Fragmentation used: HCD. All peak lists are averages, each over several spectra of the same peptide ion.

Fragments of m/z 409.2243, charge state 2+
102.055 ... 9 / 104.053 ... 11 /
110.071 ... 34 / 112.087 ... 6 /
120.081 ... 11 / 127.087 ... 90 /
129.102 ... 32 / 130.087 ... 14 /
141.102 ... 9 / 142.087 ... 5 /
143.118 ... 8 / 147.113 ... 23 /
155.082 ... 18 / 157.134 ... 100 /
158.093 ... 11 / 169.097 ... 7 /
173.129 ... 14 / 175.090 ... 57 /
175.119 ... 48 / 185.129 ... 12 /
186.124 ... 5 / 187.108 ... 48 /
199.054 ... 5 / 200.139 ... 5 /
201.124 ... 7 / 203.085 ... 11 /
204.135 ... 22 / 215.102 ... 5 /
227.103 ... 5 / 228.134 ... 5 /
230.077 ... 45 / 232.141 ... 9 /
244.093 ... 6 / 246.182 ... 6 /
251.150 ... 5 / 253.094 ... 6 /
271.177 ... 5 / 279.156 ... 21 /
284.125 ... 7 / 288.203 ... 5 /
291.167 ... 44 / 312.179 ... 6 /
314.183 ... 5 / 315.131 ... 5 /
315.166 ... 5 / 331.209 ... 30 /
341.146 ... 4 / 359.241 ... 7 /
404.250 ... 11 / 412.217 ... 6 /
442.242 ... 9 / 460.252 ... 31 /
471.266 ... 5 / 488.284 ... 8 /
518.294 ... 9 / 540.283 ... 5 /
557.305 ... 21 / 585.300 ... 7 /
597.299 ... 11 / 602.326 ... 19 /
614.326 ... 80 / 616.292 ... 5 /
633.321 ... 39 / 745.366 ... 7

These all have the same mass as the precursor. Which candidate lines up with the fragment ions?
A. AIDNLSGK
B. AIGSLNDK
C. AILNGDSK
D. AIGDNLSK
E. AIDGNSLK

A: AIDNLSGK. b and y ions with a match: 7 for A, 3 for B, 3 for C, 3 for D and 4 for E.

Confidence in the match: 99%
Labelled peaks: 129.102: y1-H2O, 130.087: y1-NH3, 147.113: y1, 157.134: a2, 185.129: b2, 186.124: y2-H2O, 187.108: y2-NH3, 204.135: y2, 291.167: y3, 315.166: int. NLS, 404.250: y4, 518.294: y5, 616.292: y6-NH3, 633.321: y6